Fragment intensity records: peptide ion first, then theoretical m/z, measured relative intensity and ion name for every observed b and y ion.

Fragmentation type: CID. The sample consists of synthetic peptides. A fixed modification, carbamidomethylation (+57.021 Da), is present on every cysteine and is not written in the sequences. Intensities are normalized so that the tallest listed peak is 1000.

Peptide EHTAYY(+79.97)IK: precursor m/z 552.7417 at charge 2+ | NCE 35
260.197  110 [y2]
267.109  330 [b2]
368.156  90 [b3]
369.167  10 [y5++]
419.691  20 [y6++]
423.147  40 [b6++]
439.194  40 [b4]
479.689  100 [b7++]
488.220  200 [y7++]
503.227  440 [y3]
602.257  70 [b5]
666.290  380 [y4]
737.327  480 [y5]
838.375  1000 [y6]
845.287  70 [b6]
958.371  90 [b7]
975.434  10 [y7]

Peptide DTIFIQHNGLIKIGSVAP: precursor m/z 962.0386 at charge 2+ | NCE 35
330.166  10 [b3]
449.292  30 [y9++]
477.234  50 [b4]
543.314  20 [y6]
603.354  20 [y12++]
626.838  40 [b11++]
667.383  60 [y13++]
671.409  50 [y7]
690.885  20 [b12++]
718.377  60 [b6]
723.925  20 [y14++]
747.427  40 [b13++]
775.938  60 [b14++]
784.493  150 [y8]
797.459  60 [y15++]
819.454  60 [b15++]
855.436  110 [b7]
868.988  90 [b16++]
897.577  120 [y9]
904.507  670 [b17++]
954.598  10 [y10]
969.479  60 [b8]
1026.500  50 [b9]
1068.641  80 [y11]
1139.584  220 [b10]
1205.700  100 [y12]
1252.668  1000 [b11]
1333.759  60 [y13]
1380.763  80 [b12]
1446.843  30 [y14]
1493.848  40 [b13]

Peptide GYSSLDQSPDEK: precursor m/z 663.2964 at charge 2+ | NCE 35
221.092  310 [b2]
276.155  540 [y2]
308.124  20 [b3]
352.167  30 [y6++]
391.182  430 [y3]
395.156  60 [b4]
409.680  50 [y7++]
466.222  100 [y8++]
488.235  180 [y4]
508.240  110 [b5]
509.738  50 [y9++]
553.254  1000 [y10++]
575.267  320 [y5]
623.267  420 [b6]
634.786  450 [y11++]
703.326  30 [y6]
751.326  210 [b7]
818.353  90 [y7]
838.358  40 [b8]
931.437  100 [y8]
935.411  290 [b9]
1018.469  40 [y9]
1050.438  880 [b10]
1105.501  230 [y10]
1179.480  460 [b11]

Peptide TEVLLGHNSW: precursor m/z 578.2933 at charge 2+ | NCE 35
205.097  210 [y1]
231.098  570 [b2]
292.129  70 [y2]
330.166  510 [b3]
406.172  50 [y3]
443.250  350 [b4]
463.248  110 [y8++]
476.248  80 [b9++]
527.769  130 [y9++]
543.231  90 [y4]
556.334  650 [b5]
600.253  1000 [y5]
613.356  30 [b6]
713.337  700 [y6]
750.414  80 [b7]
826.421  610 [y7]
864.457  120 [b8]
925.489  560 [y8]
951.489  670 [b9]

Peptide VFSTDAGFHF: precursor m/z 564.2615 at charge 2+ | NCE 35
166.086  10 [y1]
247.144  330 [b2]
303.145  40 [y2]
334.176  60 [b3]
435.224  10 [b4]
441.193  20 [y8++]
450.214  30 [y3]
481.722  100 [b9++]
507.235  130 [y4]
514.727  50 [y9++]
550.251  70 [b5]
578.272  120 [y5]
621.288  40 [b6]
678.309  10 [b7]
693.299  100 [y6]
794.347  130 [y7]
825.378  20 [b8]
881.379  1000 [y8]
962.437  20 [b9]
1028.447  40 [y9]

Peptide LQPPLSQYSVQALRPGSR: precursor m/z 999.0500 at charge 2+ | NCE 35
416.225  100 [y4]
724.884  20 [y13++]
756.448  20 [y7]
764.430  10 [b7]
781.426  10 [y14++]
791.441  20 [b14++]
829.952  20 [y15++]
839.967  30 [b15++]
868.478  10 [b16++]
878.479  1000 [y16++]
884.506  10 [y8]
942.508  20 [y17++]
983.574  50 [y9]
1070.607  20 [y10]
1233.670  20 [y11]
1581.875  110 [b14]
1755.950  30 [y16]
1822.981  20 [b17]

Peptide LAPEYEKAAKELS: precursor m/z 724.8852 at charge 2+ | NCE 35
476.271  20 [y4]
519.777  20 [y9++]
547.309  20 [y5]
574.287  10 [b5]
584.298  20 [y10++]
615.822  100 [b11++]
618.346  30 [y6]
632.825  1000 [y11++]
668.343  50 [y12++]
672.364  150 [b12++]
703.330  50 [b6]
746.441  40 [y7]
831.425  10 [b7]
875.483  30 [y8]
902.462  20 [b8]
973.499  50 [b9]
1038.547  30 [y9]
1101.594  30 [b10]
1264.642  30 [y11]

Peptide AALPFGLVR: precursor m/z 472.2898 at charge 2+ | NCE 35
143.081  10 [b2]
256.166  250 [b3]
274.187  40 [y2]
344.711  700 [y6++]
387.271  10 [y3]
401.253  530 [y7++]
444.293  30 [y4]
500.287  20 [b5]
591.361  20 [y5]
670.392  40 [b7]
688.414  1000 [y6]
769.461  10 [b8]
801.498  50 [y7]

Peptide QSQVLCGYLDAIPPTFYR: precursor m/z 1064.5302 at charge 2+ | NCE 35
683.351  20 [y5]
780.404  1000 [y6]
893.488  40 [y7]
936.424  10 [b8]
964.525  30 [y8]
1049.508  20 [b9]
1079.552  40 [y9]
1164.535  20 [b10]
1192.636  30 [y10]
1235.573  50 [b11]
1348.657  360 [b12]
1412.721  30 [y12]
1572.752  20 [y13]
1685.836  10 [y14]